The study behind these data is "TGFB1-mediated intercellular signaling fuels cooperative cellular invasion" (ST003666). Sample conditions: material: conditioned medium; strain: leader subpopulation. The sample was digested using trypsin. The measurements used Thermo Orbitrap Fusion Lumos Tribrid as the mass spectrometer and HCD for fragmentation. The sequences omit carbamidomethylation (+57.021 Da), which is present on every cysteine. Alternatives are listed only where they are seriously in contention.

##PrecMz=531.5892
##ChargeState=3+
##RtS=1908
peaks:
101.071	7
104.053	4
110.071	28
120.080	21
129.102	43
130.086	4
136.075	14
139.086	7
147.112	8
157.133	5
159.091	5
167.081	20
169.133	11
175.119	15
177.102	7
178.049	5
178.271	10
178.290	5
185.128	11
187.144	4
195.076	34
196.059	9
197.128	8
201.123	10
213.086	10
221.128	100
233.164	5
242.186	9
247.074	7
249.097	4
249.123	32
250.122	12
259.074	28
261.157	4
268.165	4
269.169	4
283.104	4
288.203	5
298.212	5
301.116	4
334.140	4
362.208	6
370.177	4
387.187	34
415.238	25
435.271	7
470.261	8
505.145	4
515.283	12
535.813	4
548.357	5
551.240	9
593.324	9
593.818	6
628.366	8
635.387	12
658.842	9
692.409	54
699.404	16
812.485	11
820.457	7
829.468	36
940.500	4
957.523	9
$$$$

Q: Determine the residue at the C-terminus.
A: Arginine, i.e. R.

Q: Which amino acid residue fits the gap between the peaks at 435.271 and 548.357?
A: Observed 113.086, residue mass 113.084, matched to leucine or isoleucine (L/I).

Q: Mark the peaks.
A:
m/z 175.119: y(1) +R
m/z 288.203: y(2) +L
m/z 435.271: y(3) +F
m/z 548.357: y(4) +L
m/z 635.387: y(5) +S
m/z 692.409: y(6) +G
m/z 829.468: y(7) +H
m/z 415.238: y(7)++
m/z 957.523: y(8) +Q
m/z 535.813: y(9)++ +L
m/z 593.324: y(10)++ +D
m/z 658.842: y(11)++ +M
m/z 940.500: y(8)-NH3
m/z 470.261: y(8)-H2O++
m/z 213.086: b(2)-CH4SO
m/z 259.074: b(2)-H2O
m/z 505.145: b(4)-H2O
m/z 101.071: imm. Q
m/z 104.053: imm. M
m/z 110.071: imm. H
m/z 120.080: imm. F

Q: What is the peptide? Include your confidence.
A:
1. EM(+15.99)MDLQHGSLFLR [near certain]

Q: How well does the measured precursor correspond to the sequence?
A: The calculated m/z equals 531.5902; accordingly, the error equals -1.8 ppm.

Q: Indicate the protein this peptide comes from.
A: L-lactate dehydrogenase A chain (LDHA, P00338), residues 61 to 73.